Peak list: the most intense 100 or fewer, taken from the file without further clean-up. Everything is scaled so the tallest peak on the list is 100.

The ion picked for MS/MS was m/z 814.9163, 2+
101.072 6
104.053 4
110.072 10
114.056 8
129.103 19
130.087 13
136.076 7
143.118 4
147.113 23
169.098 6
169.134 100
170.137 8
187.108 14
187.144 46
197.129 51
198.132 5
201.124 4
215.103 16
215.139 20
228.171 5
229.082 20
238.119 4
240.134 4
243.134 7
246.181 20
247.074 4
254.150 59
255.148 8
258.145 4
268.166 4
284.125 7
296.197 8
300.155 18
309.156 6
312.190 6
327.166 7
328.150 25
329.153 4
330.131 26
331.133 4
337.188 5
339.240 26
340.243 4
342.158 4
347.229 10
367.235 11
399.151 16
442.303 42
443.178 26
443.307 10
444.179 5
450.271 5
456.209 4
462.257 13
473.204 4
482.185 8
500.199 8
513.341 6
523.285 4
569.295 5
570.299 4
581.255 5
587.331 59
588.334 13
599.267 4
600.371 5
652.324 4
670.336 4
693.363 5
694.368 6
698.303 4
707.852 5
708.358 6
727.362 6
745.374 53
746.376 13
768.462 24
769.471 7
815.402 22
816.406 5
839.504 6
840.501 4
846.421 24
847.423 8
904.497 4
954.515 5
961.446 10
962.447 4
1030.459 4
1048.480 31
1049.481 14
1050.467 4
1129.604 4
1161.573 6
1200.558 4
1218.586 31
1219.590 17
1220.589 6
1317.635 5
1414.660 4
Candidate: TLPVGLSDTPGEDTVK
Estimated confidence: 90%
PTMs: none; Elemental formula: C70H117N17O27; Calculated monoisotopic mass: 1627.8305 Da; Mass error: -7.6 ppm; Cleavages seen: 12 of 15; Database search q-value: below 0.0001; Source protein: Casein kinase II subunit beta-1 (ckb-1, Q8TG12); Observed mass: 1627.818 Da; Order not shown by the fragments: T1-L2, P10-E12
Labelled peaks:
| m/z | ion |
|---|---|
| 129.103 | y1-18 |
| 130.087 | y1-17 |
| 147.113 | y1 |
| 187.144 | a2 |
| 197.129 | b2-18 |
| 198.132 | b2-18 iso1 |
| 215.139 | b2 |
| 228.171 | y2-18 |
| 240.134 | int GLS-18 |
| 246.181 | y2 |
| 254.150 | int PVG |
| 258.145 | int GLS |
| 284.125 | int PGE |
| 312.190 | b3 |
| 347.229 | y3 |
| 367.235 | int LPVG |
| 399.151 | int PGED |
| 450.271 | b5-18 |
| 462.257 | y4 |
| 500.199 | int PGEDT |
| 569.295 | int PVGLSD |
| 599.267 | int PGEDTV |
| 707.852 | y14^2 |
| 708.358 | y14^2 iso1 |
| 727.362 | y7-18 |
| 745.374 | y7 |
| 746.376 | y7 iso1 |
| 846.421 | y8 |
| 847.423 | y8 iso1 |
| 961.446 | y9 |
| 962.447 | y9 iso1 |
| 1030.459 | y10-18 |
| 1048.480 | y10 |
| 1049.481 | y10 iso1 |
| 1161.573 | y11 |
| 1218.586 | y12 |
| 1219.590 | y12 iso1 |
| 1220.589 | y12 iso2 |

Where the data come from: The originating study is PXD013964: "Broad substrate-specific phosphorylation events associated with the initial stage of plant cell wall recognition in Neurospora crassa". The sample was taken from Neurospora crassa. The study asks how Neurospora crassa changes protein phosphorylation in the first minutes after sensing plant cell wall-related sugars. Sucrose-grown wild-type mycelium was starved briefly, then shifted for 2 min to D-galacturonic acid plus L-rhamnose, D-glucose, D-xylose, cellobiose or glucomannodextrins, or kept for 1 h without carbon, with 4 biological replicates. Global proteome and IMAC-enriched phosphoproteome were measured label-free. The sample: strain: FGSC 2489; genotype: wild type; medium: Vogel's salts, pre-grown on 2% sucrose; treatment: D-galacturonic acid + L-rhamnose; dose: 1 mM each; time: 2 minute. The digestion used trypsin. Recorded on Q Exactive.